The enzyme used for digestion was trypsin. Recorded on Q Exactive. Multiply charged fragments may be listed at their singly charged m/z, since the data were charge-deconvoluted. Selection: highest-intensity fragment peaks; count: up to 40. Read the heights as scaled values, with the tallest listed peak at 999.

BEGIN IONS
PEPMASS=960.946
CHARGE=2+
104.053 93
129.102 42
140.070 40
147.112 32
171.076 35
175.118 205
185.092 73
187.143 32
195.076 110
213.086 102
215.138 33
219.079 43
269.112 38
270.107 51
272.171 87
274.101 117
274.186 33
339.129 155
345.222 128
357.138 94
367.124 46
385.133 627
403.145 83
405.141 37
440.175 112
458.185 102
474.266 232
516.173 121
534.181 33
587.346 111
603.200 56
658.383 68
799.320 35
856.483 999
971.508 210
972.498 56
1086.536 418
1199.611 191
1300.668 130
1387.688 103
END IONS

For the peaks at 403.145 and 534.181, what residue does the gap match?
Difference 131.036, in line with methionine (M) (residue mass 131.040).

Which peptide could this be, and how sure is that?
ETGDMSTLDDPTAIEAVR [firm]

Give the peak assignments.
104.053: M immonium, 175.118: y1+, 187.143: internal-TL-CO, 213.086: b2-H2O+, 215.138: internal-TL, 219.079: internal-MS, 270.107: b3-H2O+, 274.101: internal-TGD, 274.186: y2+, 345.222: y3+, 385.133: b4-H2O+, 403.145: b4+, 405.141: internal-TGDM, 474.266: y4+, 516.173: b5-H2O+, 534.181: b5+, 587.346: y5+, 603.200: b6-H2O+, 658.383: y6+, 856.483: y8+, 971.508: y9+, 1086.536: y10+, 1199.611: y11+, 1300.668: y12+, 1387.688: y13+

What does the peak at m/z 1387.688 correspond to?
m/z 1387.688 = y13+; the last 13 residues (STLDDPTAIEAVR), charge 1+.

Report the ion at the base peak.
At m/z 856.483 the ion is y8+, which denotes the last 8 residues (PTAIEAVR), charge 1+.

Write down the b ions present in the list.
b4 and b5.